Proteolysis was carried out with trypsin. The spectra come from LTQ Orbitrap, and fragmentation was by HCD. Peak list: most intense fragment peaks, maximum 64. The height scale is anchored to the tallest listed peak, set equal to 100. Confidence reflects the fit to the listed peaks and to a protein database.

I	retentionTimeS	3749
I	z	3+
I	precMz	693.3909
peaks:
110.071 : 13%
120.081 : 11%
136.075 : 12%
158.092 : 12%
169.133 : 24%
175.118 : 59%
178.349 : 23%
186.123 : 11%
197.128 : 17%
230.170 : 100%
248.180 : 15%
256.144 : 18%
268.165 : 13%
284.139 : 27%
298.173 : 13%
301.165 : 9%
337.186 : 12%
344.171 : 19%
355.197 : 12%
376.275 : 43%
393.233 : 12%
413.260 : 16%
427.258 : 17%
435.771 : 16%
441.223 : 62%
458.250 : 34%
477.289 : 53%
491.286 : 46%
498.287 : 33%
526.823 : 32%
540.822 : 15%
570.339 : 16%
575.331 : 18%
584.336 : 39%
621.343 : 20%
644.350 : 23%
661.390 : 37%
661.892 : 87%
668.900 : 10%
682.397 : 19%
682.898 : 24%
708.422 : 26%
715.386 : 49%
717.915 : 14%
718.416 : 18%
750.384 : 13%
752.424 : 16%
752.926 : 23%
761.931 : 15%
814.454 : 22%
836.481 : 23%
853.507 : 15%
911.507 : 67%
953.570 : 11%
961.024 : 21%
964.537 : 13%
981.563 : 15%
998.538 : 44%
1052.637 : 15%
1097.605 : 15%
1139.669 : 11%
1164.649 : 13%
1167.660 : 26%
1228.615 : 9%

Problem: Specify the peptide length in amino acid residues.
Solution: 16 residues in total.

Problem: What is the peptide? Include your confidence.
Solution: [+229.1629]-ERPLQQVSPVASVPWR
Probability correct: 0.99

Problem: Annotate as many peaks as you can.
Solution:
175.118: y(1) +R
458.250: y(3) +PW
644.350: y(5) +SV
715.386: y(6) +A
814.454: y(7) +V
911.507: y(8) +P
998.538: y(9) +S
1097.605: y(10) +V
853.507: b(5)
427.258: b(5)++
981.563: b(6) +Q
491.286: b(6)++
540.822: b(7)++ +V
1167.660: b(8) +S
584.336: b(8)++
682.397: b(10)++ +PV
717.915: b(11)++ +A
158.092: y(1)-NH3
344.171: y(2)-NH3
441.223: y(3)-NH3
498.287: b(2)-NH3
298.173: b(3)-NH3++
708.422: b(4)-NH3
836.481: b(5)-NH3
964.537: b(6)-NH3
575.331: b(8)-H2O++
752.424: b(12)-H2O++
953.570: a(6)
1139.669: a(8)
169.133: internal PV-CO
197.128: internal PV
256.144: internal PW-CO
268.165: internal PVA
284.139: internal PW
355.197: internal SPVA
230.170: cleaved tag
682.898: b(10)++ 13C
718.416: b(11)++ 13C
752.926: b(12)-H2O++ 13C